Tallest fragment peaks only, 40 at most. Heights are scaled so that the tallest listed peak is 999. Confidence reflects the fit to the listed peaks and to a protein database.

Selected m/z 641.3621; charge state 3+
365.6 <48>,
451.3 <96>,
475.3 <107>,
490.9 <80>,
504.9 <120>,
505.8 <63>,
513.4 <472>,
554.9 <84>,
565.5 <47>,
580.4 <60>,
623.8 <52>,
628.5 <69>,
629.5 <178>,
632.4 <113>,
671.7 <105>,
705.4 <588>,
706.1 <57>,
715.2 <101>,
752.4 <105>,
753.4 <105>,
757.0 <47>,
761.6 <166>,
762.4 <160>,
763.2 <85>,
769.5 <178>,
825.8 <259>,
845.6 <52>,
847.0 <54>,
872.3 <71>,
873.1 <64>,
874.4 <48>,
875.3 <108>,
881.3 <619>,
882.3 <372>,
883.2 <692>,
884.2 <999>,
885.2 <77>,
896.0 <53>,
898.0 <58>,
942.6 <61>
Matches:
* [+304.2071]-NK[+304.2071]EQWDQLPR, 99%
Monoisotopic mass: 1921.0667 Da | Precursor error: -1.2 ppm | Share of listed intensity explained: 28% | Protein's organism: Homo sapiens | Measured neutral mass: 1921.064 Da
Matched peaks: 513.4 (y4) | 628.5 (y5) | 942.6 (y7) | 752.4 (y9^2) | 490.9 (b3^2) | 554.9 (b4^2) | 705.4 (b6^2) | 769.5 (b7^2) | 825.8 (b8^2)

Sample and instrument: The sample derives from Homo sapiens. Recorded for this sample: strain: HEK293T; material: cell lysate, soluble fraction after heating; treatment: thermal gradient 42-62 °C (PISA); fraction: 3. Peptides were generated by digestion with trypsin. Instrument = Orbitrap Eclipse; fragmentation = CID. Low-resolution MS/MS; allow 0.5 m/z on fragment masses.